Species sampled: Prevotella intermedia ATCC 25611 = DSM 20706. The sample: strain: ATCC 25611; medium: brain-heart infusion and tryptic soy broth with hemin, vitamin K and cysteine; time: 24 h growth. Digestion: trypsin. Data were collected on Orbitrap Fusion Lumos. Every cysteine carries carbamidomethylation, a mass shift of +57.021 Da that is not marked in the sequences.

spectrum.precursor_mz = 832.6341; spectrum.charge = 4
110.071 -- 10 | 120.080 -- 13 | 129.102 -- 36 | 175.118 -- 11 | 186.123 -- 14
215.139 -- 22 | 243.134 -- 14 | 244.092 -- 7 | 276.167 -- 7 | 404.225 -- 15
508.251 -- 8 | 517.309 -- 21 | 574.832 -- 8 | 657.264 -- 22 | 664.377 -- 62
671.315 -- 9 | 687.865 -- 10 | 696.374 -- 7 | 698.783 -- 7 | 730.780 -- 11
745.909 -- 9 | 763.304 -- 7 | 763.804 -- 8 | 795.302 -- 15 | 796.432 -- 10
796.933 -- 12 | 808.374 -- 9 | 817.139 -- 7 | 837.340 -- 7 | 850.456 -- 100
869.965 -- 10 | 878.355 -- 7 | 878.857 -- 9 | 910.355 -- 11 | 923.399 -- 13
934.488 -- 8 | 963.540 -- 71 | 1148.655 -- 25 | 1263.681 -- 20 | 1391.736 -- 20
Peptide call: LEQHYHDM(ox)QDM(ox)EFTVQDGKLWFLQTR - 99%
Mods: oxidation on M8 and oxidation on M11
Elemental formula: C147H215N39O46S2
Cleavages seen: 20 of 25
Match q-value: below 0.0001
Fragment assignments:
850.46: y6
963.54: y7
664.38: y5
1148.66: y9
657.26: b10(2+)
215.14: a2
517.31: y4
1391.74: y11
1263.68: y10
404.23: y3
795.30: b12(2+)
186.12: int GK
243.13: b2
923.40: b7
120.08: Imm-F
796.93: y13(2+) M+1
910.36: b14-H2O(2+)
175.12: y1
730.78: b11(2+)
796.43: y13(2+)
687.87: y11-NH3(2+)
869.97: y14(2+)
110.07: Imm-H
671.32: b5
745.91: y12(2+)
808.37: b6
574.83: y9(2+)
934.49: y15(2+)
508.25: b4
276.17: y2
244.09: int QD
696.37: y11(2+)